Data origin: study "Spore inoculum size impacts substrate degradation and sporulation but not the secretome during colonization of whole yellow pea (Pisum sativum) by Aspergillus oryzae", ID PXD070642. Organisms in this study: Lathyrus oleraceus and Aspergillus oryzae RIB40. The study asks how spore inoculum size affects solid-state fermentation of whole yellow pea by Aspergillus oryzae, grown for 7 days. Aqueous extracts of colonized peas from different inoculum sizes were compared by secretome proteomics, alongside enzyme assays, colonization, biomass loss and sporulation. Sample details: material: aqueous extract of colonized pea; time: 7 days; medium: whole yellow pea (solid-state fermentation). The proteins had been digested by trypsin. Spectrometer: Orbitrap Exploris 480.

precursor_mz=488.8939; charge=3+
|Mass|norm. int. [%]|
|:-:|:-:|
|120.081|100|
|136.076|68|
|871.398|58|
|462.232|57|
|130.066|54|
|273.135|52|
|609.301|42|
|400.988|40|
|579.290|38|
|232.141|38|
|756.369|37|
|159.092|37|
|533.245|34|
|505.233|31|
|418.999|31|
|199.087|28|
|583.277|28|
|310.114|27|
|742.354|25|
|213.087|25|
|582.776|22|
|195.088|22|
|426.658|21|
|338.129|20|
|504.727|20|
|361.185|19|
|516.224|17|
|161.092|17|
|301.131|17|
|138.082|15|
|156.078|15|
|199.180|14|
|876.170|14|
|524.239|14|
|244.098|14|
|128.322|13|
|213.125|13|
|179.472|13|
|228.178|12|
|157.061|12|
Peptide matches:
1. NWVGHDFFTEGR 99%
Modifications: none
Formula: C67H89N19O19
Mass error: +1.1 ppm
Bonds covered: 9 of 11
From protein: DNA, SC038 (AO090038000337, Q2U2S6)
Residues: 762-773
Species: Aspergillus oryzae
Neutral mass: 1463.660 Da
What each peak is:
232.141  y2 +GR
361.185  y3 +E
462.232  y4 +T
609.301  y5 +F
756.369  y6 +F
871.398  y7 +D
504.727  y8(2+) +H
533.245  y9(2+) +G
582.776  y10(2+) +V
301.131  b2 +NW
524.239  y9-H2O(2+)
273.135  a2
195.088  int GH
310.114  int GHD
120.081  imm(F)
159.092  imm(W)
583.277  y10(2+) M+1